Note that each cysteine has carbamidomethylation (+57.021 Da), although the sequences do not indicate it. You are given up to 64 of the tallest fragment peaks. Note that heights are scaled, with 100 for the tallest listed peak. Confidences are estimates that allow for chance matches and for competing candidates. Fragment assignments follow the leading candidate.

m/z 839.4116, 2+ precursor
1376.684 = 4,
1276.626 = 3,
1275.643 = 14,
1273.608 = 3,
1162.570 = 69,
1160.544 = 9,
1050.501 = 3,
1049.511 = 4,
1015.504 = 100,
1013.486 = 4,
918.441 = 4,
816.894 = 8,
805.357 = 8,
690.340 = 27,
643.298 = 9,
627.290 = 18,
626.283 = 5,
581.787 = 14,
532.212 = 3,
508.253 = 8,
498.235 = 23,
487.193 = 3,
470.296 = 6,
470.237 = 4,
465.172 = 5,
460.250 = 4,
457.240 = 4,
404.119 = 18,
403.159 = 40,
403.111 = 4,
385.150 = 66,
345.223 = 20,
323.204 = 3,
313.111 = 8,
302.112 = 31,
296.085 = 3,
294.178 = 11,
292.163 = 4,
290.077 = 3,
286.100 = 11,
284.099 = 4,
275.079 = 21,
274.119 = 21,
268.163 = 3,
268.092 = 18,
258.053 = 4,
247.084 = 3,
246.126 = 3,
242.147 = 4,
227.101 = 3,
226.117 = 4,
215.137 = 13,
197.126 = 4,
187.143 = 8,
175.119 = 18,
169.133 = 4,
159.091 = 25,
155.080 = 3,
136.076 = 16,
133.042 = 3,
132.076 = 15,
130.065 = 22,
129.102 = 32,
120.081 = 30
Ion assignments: y1 175.119 | y3 345.223 | y4 460.250 | y6 690.340 | y7 805.357 | y8 918.441 | y9 1015.504 | y9^2 508.253 | y10 1162.570 | y10^2 581.787 | y11 1275.643 | y12 1376.684 | b2 302.112 | b3 403.159 | b2-H2O 284.099 | b3-H2O 385.150 | b4-H2O 498.235 | a2 274.119 | int(TI-CO) 187.143 | int(TI-H2O) 197.126 | int(TI) 215.137 | imm F 120.081 | imm W 159.091
First choice: DWTIFPLDTEDAVR
Est. probability: 99%
Chemical formula: C76H112N18O25 | Explained intensity: 63% | From protein: Beta-galactosidase (GLB1, P16278) | Species: Homo sapiens | Precursor neutral mass: 1676.809 Da

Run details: The sample derives from Homo sapiens. Urine ultrafiltration separating proteins (retentate, digested) from endogenous peptides (filtrate); each fractionated into pooled fractions (3-5, 6, 7-9); LC-MS/MS on Q Exactive, duplicate injections. Conditions of this sample: material: urine; clinical group: healthy; extract: protein fraction (ultrafiltration retentate, digested); fraction: fraction 3-5; method: LC-MS/MS, Q Exactive. MS2 fragmentation method: HCD.